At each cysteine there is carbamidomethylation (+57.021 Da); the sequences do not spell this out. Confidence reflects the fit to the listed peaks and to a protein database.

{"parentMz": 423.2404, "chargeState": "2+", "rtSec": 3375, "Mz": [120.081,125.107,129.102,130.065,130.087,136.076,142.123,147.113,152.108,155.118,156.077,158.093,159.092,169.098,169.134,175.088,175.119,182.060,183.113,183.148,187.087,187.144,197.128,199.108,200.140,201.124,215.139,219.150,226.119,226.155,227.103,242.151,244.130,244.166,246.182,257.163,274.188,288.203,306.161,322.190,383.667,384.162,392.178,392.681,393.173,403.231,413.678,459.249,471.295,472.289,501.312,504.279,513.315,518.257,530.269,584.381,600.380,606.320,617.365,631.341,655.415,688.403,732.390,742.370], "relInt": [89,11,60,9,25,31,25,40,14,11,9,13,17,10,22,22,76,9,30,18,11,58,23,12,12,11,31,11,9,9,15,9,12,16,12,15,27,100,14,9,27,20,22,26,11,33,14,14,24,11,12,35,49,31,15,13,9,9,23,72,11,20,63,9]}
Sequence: LTLDDIR
Estimated confidence: 45%
Not ruled out: LTIDDIR (prob. 45%); ITLDDIR (prob. 10%)
Interpreted peaks for the leading candidate:
- 158.09: y1-NH3
- 175.12: y1
- 187.14: a2
- 197.13: b2-H2O
- 215.14: b2
- 288.20: y2
- 403.23: y3
- 518.26: y4
- 631.34: y5
- 732.39: y6

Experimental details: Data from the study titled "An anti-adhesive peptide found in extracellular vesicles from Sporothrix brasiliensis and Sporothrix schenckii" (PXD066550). The origin of the sample is Sporothrix sp. Digestion protease: trypsin. Acquired on Orbitrap Exploris 480 with HCD.